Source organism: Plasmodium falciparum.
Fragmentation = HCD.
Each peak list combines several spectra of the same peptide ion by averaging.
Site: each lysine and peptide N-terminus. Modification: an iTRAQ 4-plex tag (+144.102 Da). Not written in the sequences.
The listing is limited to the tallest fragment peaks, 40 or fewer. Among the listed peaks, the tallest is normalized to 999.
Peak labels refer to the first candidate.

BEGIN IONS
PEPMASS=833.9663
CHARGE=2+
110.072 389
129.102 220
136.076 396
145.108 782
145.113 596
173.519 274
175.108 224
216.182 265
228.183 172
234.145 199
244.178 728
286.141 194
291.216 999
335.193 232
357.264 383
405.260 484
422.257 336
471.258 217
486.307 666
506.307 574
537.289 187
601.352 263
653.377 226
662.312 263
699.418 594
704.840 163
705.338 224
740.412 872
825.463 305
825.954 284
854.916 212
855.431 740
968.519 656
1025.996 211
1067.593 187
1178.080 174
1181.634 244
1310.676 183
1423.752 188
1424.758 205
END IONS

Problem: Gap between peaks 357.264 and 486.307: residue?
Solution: Observed 129.043, residue mass 129.043, matched to glutamate (E).

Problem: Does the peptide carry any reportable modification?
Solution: No, there is none to report.

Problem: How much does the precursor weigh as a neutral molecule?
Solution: Take the m/z, subtract 1.00728, multiply what remains by 2, and you get 1665.918 Da.

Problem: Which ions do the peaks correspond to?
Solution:
* 291.216 = y1
* 740.412 = y5
* 145.108 = cleaved tag
* 855.431 = y6
* 244.178 = b1
* 486.307 = b3
* 968.519 = y7
* 699.418 = b5
* 506.307 = y3
* 405.260 = y2
* 357.264 = b2
* 825.463 = precursor-NH3++
* 825.954 = precursor-NH3++ isotope
* 216.182 = a1
* 1181.634 = y9
* 653.377 = y4
* 1424.758 = y11 isotope
* 1423.752 = y11
* 1067.593 = y8
* 1310.676 = y10

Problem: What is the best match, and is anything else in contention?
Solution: VIENVIDSFTNK
P(correct): 0.99

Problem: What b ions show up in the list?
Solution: b1, b2, b3 and b5.

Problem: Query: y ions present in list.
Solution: y1, y2, y3, y4, y5, y6, y7, y8, y9, y10 and y11.